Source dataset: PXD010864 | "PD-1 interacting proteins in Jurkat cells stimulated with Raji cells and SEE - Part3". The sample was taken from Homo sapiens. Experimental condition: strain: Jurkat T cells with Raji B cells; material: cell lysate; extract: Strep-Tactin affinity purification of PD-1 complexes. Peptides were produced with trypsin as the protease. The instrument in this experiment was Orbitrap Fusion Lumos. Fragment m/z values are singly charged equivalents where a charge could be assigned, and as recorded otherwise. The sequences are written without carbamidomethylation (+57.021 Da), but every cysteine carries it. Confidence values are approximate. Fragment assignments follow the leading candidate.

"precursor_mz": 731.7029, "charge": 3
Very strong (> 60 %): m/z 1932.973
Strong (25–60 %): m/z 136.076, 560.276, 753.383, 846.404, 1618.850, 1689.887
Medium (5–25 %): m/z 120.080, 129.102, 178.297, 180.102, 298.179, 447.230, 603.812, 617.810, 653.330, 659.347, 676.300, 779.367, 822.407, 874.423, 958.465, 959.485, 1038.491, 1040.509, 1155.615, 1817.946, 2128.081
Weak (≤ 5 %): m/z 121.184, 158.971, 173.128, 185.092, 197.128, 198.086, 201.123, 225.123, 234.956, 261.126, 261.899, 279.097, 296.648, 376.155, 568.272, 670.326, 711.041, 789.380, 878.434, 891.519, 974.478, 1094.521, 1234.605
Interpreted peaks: -
ID: no confident match
Measured neutral mass: 2192.087 Da